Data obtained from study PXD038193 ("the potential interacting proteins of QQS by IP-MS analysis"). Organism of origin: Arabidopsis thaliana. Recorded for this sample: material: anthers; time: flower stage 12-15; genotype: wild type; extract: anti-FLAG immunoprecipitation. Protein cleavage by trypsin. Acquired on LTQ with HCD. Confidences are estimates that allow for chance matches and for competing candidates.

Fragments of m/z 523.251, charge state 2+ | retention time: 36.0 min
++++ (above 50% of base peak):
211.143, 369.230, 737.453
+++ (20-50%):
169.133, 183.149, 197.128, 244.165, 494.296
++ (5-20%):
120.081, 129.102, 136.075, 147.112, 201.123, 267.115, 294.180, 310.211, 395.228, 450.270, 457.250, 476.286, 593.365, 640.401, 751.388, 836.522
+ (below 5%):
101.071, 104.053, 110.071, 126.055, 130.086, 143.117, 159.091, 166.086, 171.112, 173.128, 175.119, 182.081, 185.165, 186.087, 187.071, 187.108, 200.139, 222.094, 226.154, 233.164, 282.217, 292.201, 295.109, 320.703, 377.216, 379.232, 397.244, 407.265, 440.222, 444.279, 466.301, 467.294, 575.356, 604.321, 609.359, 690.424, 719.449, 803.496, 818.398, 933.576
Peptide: MYFFPGQR
Chance of being right: 90%
Mods: none
Chemical formula: C50H68N12O11S
Theoretical neutral mass: 1044.4851 Da
Matched intensity: 11%
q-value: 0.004
Measured neutral mass: 1044.487 Da
Order not fixed by the main ion series: M1-Y2, P5-Q7
Fragment assignments:
101.071	immonium Q
104.053	immonium M
120.081	immonium F
136.075	immonium Y
175.119	y1
267.115	a2
295.109	b2
440.222	y4-NH3
457.250	y4
604.321	y5
751.388	y6